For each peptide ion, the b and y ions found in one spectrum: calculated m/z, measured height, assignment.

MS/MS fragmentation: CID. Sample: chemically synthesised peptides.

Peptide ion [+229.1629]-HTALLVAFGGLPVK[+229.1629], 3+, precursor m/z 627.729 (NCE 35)
286.70 | 6 "y3++"; 343.24 | 1 "y4++"; 376.28 | 6 "y1"; 383.24 | 2 "b5++"; 432.78 | 4 "b6++";
468.28 | 17 "b2"; 473.80 | 1 "y7++"; 475.34 | 3 "y2"; 541.83 | 7 "b8++"; 570.34 | 25 "b9++";
572.40 | 100 "y3"; 598.85 | 49 "b10++"; 655.40 | 85 "b11++"; 685.48 | 3 "y4"; 703.92 | 2 "b12++";
742.50 | 7 "y5"; 753.46 | 6 "b13++"; 765.48 | 1 "b5"; 799.52 | 5 "y6"; 864.55 | 3 "b6";
935.59 | 2 "b7"; 946.59 | 1 "y7"; 1309.78 | 2 "b11"

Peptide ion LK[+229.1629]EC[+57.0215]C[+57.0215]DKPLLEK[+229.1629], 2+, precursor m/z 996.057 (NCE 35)
376.28 | 100 "y1"; 471.35 | 4 "b2"; 505.32 | 35 "y2"; 518.24 | 1 "b6++"; 536.33 | 2 "y7++";
582.29 | 3 "b7++"; 600.39 | 3 "b3"; 616.35 | 6 "y8++"; 618.40 | 25 "y3"; 630.82 | 48 "b8++";
687.36 | 6 "b9++"; 696.36 | 6 "y9++"; 731.49 | 5 "y4"; 760.42 | 89 "b4"; 760.89 | 42 "y10++";
808.42 | 34 "b11++"; 828.54 | 5 "y5"; 920.45 | 24 "b5"; 939.52 | 15 "y11++"; 956.63 | 32 "y6";
1035.48 | 2 "b6"; 1071.66 | 3 "y7"; 1163.58 | 2 "b7"; 1231.69 | 75 "y8"; 1260.63 | 2 "b8";
1373.71 | 2 "b9"; 1391.72 | 1 "y9"; 1486.80 | 23 "b10"; 1615.84 | 71 "b11"

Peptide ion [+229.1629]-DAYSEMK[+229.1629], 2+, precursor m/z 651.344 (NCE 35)
345.20 | 87 "b1"; 376.28 | 46 "y1"; 416.23 | 62 "b2"; 507.32 | 100 "y2"; 579.30 | 69 "b3";
636.36 | 35 "y3"; 666.33 | 25 "b4"; 723.39 | 92 "y4"; 795.37 | 79 "b5"; 886.45 | 71 "y5";
926.41 | 34 "b6"; 957.49 | 84 "y6"